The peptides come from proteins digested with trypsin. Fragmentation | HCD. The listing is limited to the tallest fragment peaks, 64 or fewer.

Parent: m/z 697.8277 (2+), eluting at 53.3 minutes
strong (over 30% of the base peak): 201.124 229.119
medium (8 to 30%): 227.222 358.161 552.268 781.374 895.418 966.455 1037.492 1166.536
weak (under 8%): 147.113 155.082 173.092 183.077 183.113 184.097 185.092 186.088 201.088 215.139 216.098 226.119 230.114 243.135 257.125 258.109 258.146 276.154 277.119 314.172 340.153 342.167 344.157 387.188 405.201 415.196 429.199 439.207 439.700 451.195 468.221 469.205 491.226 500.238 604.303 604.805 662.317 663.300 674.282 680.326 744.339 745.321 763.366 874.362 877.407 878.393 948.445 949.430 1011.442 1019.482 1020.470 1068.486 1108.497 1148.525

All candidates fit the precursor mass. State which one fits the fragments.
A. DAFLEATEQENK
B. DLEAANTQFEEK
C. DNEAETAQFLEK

DLEAANTQFEEK, listed as B. Number of matched b and y ions: 4 for A, 14 for B and 2 for C.

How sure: 99%
Peak annotations: 147.113 -> y1, 276.154 -> y2, 405.201 -> y3, 552.268 -> y4, 680.326 -> y5, 781.374 -> y6, 895.418 -> y7, 966.455 -> y8, 1037.492 -> y9, 1166.536 -> y10, 229.119 -> b2, 358.161 -> b3, 429.199 -> b4, 500.238 -> b5, 258.146 -> y2-18, 387.188 -> y3-18, 662.317 -> y5-18, 663.300 -> y5-17, 763.366 -> y6-18, 877.407 -> y7-18, 878.393 -> y7-17, 439.207 -> y7-18^2, 439.700 -> y7-17^2, 948.445 -> y8-18, 949.430 -> y8-17, 1019.482 -> y9-18, 1020.470 -> y9-17, 1148.525 -> y10-18, 340.153 -> b3-18, 201.124 -> a2, 173.092 -> internal-EA-28, 183.077 -> internal-EA-18, 186.088 -> internal-AN, 201.088 -> internal-EA, 215.139 -> internal-LE-28, 216.098 -> internal-NT, 230.114 -> internal-TQ, 243.135 -> internal-LE, 257.125 -> internal-AAN, 277.119 -> internal-FE, 314.172 -> internal-LEA, 344.157 -> internal-NTQ, 415.196 -> internal-ANTQ, 491.226 -> internal-NTQF